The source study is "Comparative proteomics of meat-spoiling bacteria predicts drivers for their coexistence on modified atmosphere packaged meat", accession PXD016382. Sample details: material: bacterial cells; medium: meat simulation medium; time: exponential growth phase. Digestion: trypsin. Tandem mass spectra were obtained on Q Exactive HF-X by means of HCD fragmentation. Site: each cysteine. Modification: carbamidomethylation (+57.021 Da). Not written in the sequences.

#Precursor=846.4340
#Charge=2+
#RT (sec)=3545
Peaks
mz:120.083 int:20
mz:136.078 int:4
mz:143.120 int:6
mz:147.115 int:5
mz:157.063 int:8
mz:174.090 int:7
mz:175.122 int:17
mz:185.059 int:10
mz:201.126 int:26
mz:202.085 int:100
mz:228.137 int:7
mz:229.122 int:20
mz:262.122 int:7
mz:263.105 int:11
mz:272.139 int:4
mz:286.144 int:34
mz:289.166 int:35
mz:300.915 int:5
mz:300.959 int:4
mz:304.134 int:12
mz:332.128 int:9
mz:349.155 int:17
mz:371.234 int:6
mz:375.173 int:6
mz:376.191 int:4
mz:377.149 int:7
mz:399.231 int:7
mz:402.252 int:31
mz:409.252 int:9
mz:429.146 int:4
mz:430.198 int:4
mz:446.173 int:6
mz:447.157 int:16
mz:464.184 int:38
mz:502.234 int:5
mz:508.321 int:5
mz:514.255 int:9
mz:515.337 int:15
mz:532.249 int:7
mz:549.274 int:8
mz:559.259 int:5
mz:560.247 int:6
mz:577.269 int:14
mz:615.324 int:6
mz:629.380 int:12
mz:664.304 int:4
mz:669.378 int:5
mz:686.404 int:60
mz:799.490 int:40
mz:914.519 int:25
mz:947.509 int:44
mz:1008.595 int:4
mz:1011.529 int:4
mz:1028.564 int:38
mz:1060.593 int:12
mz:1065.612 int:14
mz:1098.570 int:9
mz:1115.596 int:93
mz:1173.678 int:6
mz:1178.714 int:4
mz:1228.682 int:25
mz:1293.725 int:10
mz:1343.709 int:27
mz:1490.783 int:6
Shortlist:
1) SNFDLSNDLGNLLNR [0.99]
PTMs: none
Calculated monoisotopic mass: 1690.8275 Da
Error: +15.3 ppm
Share of listed intensity explained: 81%
Bonds covered: 13 of 14
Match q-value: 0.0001
Precursor neutral mass: 1690.853 Da
Annotated peaks:
Imm-F 120.083
a2+ 174.090
y1+ 175.122
b2-NH3+ 185.059
int(LS) 201.126
b2+ 202.085
int(NL) 228.137
int(DL) 229.122
int(NF) 262.122
int(FD) 263.105
y2-NH3+ 272.139
int(DLG) 286.144
y2+ 289.166
b3-NH3+ 332.128
b3+ 349.155
int(FDL) 376.191
int(NFD) 377.149
y3+ 402.252
int(DLSN) 430.198
b4-H2O+ 446.173
b4-NH3+ 447.157
b4+ 464.184
y4+ 515.337
a5+ 549.274
b5-H2O+ 559.259
b5-NH3+ 560.247
b5+ 577.269
y5+ 629.380
b6+ 664.304
y6-NH3+ 669.378
y6+ 686.404
y7+ 799.490
y8+ 914.519
y9-NH3+ 1011.529
y9+ 1028.564
y10-NH3+ 1098.570
y10+ 1115.596
y11+ 1228.682
y12+ 1343.709
y13+ 1490.783